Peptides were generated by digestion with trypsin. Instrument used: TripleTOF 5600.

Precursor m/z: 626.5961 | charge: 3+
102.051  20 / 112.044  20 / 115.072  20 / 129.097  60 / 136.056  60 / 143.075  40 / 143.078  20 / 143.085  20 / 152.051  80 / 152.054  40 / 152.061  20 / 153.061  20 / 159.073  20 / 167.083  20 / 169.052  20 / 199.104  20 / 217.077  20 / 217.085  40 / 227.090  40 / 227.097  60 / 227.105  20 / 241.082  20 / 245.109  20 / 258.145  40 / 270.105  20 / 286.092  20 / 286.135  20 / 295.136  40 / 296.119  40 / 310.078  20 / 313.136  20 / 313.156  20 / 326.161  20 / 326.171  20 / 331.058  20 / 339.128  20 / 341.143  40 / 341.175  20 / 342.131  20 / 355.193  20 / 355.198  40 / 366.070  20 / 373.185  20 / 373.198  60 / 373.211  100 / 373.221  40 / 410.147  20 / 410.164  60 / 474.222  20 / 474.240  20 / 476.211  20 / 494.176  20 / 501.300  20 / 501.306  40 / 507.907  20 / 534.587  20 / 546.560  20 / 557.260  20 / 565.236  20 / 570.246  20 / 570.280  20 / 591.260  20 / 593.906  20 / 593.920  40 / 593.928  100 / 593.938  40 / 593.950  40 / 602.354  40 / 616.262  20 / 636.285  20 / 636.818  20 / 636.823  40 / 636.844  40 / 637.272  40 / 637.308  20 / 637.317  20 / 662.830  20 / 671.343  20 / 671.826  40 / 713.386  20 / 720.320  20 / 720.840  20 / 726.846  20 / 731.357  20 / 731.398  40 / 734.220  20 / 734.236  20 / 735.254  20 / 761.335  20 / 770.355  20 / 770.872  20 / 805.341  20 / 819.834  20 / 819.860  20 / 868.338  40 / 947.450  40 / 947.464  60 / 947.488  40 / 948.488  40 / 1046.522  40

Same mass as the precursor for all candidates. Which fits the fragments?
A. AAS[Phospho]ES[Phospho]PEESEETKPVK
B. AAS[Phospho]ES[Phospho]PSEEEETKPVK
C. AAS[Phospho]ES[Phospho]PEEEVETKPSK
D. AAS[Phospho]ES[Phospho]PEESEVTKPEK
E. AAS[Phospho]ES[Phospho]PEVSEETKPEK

E = AAS[Phospho]ES[Phospho]PEVSEETKPEK.

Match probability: 0.99
Fragment matches: 373.211: y3, 593.928: precursor-H3PO4 3+, 947.464: y8, 258.145: y2-H2O, 341.143: b4-H3PO4, 355.198: y3-H2O, 501.306: y4, 602.354: y5, 731.398: y6, 868.338: y14 2+, 1046.522: y9, 310.078: b3, 326.171: int. PEV, 474.240: y8 2+, 636.818: y11 2+, 671.343: y12-H3PO4 2+, 713.386: y6-H2O, 720.320: y12 2+, 734.236: b7-H3PO4